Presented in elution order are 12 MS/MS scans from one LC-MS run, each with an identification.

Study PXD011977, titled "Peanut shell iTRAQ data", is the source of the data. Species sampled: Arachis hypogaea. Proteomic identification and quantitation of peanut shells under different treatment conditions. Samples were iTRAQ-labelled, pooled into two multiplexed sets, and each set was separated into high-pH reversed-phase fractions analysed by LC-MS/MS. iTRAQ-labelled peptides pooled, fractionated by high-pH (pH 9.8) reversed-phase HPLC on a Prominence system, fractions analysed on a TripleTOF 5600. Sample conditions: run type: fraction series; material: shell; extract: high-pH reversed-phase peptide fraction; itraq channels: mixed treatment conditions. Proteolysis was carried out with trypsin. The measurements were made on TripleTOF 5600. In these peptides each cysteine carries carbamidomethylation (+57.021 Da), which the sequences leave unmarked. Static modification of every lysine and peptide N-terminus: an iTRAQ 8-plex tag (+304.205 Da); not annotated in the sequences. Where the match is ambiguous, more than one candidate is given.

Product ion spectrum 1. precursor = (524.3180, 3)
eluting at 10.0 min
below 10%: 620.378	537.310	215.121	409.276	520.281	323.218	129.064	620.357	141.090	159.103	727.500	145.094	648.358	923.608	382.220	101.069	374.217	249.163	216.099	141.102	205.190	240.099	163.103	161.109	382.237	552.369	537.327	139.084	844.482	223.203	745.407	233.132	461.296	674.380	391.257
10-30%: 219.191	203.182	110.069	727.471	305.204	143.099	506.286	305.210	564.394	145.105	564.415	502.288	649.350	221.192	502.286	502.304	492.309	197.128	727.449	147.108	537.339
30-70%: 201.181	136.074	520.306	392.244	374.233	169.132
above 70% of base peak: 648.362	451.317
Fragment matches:
451.32  y1
564.39  y2
727.47  y3
392.24  b1
520.31  b2
648.36  b3
745.41  b4
844.48  b5
502.29  b2-H2O
492.31  a2
620.36  a3
136.07  immonium Y
305.21  tag ion
Hits:
  SQQPVYLK, near certain

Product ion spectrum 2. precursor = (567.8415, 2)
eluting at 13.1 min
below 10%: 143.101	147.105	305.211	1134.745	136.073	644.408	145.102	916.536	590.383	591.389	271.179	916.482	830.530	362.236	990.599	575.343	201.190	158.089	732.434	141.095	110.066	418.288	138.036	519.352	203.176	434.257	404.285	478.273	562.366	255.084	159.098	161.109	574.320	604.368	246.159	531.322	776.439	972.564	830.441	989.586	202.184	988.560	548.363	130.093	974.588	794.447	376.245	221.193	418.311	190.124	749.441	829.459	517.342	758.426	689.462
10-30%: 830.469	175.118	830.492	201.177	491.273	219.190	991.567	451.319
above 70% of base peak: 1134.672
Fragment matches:
175.12  y1
531.32  y5
644.41  y6
362.24  b1
491.27  b2
604.37  b3
776.44  b5
158.09  y1-NH3
271.18  y2-NH3
758.43  b5-H2O
829.46  b6-H2O
1134.67  precursor
305.21  tag ion
Hits:
  GELATALR, near certain

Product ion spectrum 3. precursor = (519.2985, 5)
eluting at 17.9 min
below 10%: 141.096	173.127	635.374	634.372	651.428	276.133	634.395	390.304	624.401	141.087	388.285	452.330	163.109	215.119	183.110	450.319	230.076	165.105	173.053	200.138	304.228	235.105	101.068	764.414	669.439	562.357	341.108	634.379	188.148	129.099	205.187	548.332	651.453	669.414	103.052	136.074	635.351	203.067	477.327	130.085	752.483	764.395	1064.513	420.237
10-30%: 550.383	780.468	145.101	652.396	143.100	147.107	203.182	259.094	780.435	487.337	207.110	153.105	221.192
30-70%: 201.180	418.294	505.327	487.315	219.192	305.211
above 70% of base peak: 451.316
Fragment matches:
451.32  y1
550.38  y2
651.43  y3
418.29  b1
505.33  b2
652.40  b3
487.32  b2-H2O
634.38  b3-H2O
390.30  a1
477.33  a2
624.40  a3
203.07  int. SD
235.11  int. SF
276.13  int. FQ
548.33  int. DK
305.21  tag ion
Hits:
  LSFQVSDKENGGATVK, very likely

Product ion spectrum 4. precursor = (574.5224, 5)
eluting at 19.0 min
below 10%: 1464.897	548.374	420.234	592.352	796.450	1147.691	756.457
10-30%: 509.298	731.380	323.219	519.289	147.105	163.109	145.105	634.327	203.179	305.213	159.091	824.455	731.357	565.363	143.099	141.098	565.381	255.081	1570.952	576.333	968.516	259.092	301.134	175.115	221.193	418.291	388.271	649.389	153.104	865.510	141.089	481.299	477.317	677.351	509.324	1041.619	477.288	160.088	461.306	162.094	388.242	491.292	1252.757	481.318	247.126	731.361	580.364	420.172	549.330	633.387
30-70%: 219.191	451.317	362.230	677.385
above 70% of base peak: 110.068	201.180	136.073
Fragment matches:
451.32  y1
565.36  y2
1041.62  y6
1570.95  y8
477.29  b2
677.39  b4
824.46  b5
649.39  a4
796.45  a5
756.46  int. PKPE
110.07  immonium H
136.07  immonium Y
305.21  tag ion
Hits:
  TAAEFYVPDPKPEHINK, very likely

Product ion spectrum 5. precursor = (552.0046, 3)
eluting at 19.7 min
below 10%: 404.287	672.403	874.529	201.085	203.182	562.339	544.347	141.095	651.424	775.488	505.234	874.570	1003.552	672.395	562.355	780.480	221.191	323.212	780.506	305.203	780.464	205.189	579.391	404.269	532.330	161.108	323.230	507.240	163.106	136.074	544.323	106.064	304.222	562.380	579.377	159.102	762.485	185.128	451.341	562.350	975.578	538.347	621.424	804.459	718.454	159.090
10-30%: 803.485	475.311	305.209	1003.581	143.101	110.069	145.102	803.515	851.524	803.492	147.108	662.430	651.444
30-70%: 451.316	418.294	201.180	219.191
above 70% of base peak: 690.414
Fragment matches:
451.32  y1
651.44  y3
780.48  y4
851.52  y5
418.29  b1
475.31  b2
562.35  b3
690.41  b4
803.49  b5
874.53  b6
1003.58  b7
544.35  b3-H2O
672.40  b4-H2O
975.58  a7
185.13  int. IA
201.09  int. AE
Hits:
  IGSQIAEVTK, near certain

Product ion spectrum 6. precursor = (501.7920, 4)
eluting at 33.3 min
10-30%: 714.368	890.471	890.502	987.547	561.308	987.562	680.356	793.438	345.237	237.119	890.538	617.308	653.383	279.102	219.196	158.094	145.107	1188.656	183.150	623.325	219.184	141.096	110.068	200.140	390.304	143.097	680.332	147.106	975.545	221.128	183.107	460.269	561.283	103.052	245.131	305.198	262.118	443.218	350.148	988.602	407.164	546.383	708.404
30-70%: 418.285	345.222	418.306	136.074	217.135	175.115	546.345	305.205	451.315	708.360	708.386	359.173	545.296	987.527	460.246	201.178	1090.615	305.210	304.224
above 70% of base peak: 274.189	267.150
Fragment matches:
274.19  y2
623.33  y5
680.36  y6
793.44  y7
890.47  y8
987.55  y9
418.31  b1
546.35  b2
158.09  y1-NH3
390.30  a1
Hits:
  IQPFNLPPLGPHDVR, near certain

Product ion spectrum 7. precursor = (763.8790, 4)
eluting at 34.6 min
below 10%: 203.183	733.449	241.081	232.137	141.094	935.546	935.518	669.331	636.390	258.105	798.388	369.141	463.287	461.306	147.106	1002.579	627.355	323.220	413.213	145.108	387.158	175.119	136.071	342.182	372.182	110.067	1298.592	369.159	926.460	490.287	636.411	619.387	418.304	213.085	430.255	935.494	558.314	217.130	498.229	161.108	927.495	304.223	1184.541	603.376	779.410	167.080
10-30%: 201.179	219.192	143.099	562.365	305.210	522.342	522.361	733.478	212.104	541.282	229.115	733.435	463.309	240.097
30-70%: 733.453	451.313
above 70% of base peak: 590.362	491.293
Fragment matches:
451.31  y1
522.36  y2
636.39  y3
733.45  y4
935.52  y6
491.29  b1
590.36  b2
1002.58  b6
562.37  a2
342.18  int. PPF
541.28  int. PPFAQ
Hits:
  WVPPFAQQEQEENMVSDPNAK, very likely

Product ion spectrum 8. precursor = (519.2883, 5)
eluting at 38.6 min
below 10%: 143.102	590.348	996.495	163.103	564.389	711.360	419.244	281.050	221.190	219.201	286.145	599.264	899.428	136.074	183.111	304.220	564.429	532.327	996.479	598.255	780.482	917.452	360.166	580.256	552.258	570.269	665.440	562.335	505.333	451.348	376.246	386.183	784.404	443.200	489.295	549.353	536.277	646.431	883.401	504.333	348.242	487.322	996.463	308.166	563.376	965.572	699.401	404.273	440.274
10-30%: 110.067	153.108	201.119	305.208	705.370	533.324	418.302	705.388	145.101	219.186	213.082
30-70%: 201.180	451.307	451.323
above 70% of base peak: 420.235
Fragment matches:
451.32  y1
665.44  y3
420.24  b1
533.32  b2
590.35  b3
705.37  b4
917.45  b6
784.40  b5-H2O
899.43  b6-H2O
505.33  a2
386.18  int. FTH
Hits:
  DIGDPDFTHIGIDINTLK, very likely

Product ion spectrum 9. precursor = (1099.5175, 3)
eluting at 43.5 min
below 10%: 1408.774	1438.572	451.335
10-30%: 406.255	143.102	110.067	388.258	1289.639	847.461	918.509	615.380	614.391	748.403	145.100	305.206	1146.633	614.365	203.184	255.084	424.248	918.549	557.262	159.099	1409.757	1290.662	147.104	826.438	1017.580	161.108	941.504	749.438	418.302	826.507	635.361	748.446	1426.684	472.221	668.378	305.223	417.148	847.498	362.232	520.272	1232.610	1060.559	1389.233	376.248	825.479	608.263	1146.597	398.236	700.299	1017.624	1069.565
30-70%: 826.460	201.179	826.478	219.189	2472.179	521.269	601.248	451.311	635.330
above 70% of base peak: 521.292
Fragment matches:
451.31  y1
614.39  y2
826.46  y4
941.50  y5
1069.57  y6
1232.61  y7
1289.64  y8
1426.68  y9
406.26  b1
Hits:
  TNNIVAVEFDTFTNHGYQDPDYK, very likely

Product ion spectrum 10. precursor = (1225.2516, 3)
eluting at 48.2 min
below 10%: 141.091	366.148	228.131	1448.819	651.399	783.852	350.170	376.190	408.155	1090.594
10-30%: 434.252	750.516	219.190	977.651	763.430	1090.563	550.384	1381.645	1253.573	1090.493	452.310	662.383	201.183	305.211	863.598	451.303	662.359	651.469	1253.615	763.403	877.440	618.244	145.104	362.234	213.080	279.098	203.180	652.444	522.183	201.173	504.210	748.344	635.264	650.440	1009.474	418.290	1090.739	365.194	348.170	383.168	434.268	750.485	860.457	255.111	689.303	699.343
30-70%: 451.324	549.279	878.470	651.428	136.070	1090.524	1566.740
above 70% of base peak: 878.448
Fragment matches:
451.32  y1
550.38  y2
651.43  y3
750.52  y4
863.60  y5
1448.82  y10
434.25  b1
549.28  b2
662.36  b3
763.40  b4
878.45  b5
1090.52  b7
1253.57  b8
1381.65  b9
1566.74  b11
279.10  int. DY
350.17  int. SYV
504.21  int. PDYQ
522.18  int. YDEN
305.21  tag ion
Hits:
  EDITDPDYQNASYVFYDENLNLVTVK, near certain

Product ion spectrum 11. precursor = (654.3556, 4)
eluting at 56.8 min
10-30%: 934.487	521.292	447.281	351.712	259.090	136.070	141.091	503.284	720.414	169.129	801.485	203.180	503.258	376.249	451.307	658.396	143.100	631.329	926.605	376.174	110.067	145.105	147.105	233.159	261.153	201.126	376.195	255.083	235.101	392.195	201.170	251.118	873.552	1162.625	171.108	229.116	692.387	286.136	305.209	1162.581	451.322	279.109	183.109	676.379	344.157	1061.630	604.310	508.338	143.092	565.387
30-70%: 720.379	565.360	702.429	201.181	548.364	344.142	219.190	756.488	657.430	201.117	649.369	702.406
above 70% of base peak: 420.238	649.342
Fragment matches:
451.32  y1
508.34  y2
565.36  y3
351.71  y4(2+)
801.49  y5
1061.63  y7
420.24  b1
521.29  b2
649.34  b3
720.38  b4
1162.58  b8
631.33  b3-H2O
692.39  a4
286.14  int. AVD
344.14  int. DLD
305.21  tag ion
Hits:
  DTQAVDLDFLMFLVHGGK, near certain

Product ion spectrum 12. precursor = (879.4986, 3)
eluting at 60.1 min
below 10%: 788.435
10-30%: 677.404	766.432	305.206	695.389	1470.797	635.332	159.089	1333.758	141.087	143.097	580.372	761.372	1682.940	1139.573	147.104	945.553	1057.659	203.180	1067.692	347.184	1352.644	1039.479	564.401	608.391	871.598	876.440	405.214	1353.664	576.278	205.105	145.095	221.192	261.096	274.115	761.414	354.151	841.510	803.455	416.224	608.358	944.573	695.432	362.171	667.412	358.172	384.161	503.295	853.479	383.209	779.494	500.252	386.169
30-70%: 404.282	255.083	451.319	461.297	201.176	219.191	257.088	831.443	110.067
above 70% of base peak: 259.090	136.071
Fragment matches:
451.32  y1
564.40  y2
841.51  y4
1067.69  y6
635.33  b3
831.44  b5
1470.80  b10
1682.94  b12
944.57  y13-NH3(2+)
803.46  a5
Hits:
  SENPVILFEHVLLYNLK, very likely